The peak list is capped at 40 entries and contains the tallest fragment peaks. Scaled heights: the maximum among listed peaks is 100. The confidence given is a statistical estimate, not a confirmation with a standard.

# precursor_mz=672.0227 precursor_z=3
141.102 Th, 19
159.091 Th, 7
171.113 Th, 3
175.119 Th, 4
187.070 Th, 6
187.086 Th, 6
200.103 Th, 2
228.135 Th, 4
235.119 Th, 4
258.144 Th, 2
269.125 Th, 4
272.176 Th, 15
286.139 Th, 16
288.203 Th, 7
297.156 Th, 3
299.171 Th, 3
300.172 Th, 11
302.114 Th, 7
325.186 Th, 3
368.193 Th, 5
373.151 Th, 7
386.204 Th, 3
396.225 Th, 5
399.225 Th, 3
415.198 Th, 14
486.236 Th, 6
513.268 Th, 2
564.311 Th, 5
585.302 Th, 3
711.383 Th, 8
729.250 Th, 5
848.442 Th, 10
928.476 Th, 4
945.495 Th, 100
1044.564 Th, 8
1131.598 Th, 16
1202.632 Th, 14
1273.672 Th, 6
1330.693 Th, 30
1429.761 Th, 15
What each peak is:
y1	175.12
y2	288.20
y4	564.31
y5	711.38
y6	848.44
y7	945.50
y8	1044.56
y9	1131.60
y10	1202.63
y11	1273.67
y12	1330.69
y13	1429.76
b2	300.17
b3	415.20
b4	486.24
b5	585.30
y7-17	928.48
a2	272.18
int(AV)	171.11
int(DA)	187.07
int(GAA)	200.10
int(VGA)	228.14
int(PH)	235.12
int(ASV)	258.14
int(DAV)	286.14
int(VGAA)	299.17
int(WD)	302.11
int(WDA)	373.15
immonium W	159.09
Proposed sequence: LWDAVVGAASVPHFFELR 0.99
Mods: none
Molecular formula: C96H140N24O24
Precursor error: -0.5 ppm
Cleavages seen: 15 of 17
Source protein: DSBA-like thioredoxin domain protein (SRIMR7_29765, A0ABY3Z9Y3)
Position in protein: 181-198
Species: Streptomyces rimosus
Residues the ladder does not order: L1-W2, F15-E16

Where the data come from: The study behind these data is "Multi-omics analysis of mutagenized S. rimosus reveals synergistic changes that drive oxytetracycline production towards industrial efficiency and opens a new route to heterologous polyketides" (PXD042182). Species: Streptomyces rimosus subsp. rimosus. The sample: material: cells. The proteins had been digested by trypsin. Instrument | Q Exactive HF. Multiply charged fragments may be listed at their singly charged m/z, since the data were charge-deconvoluted.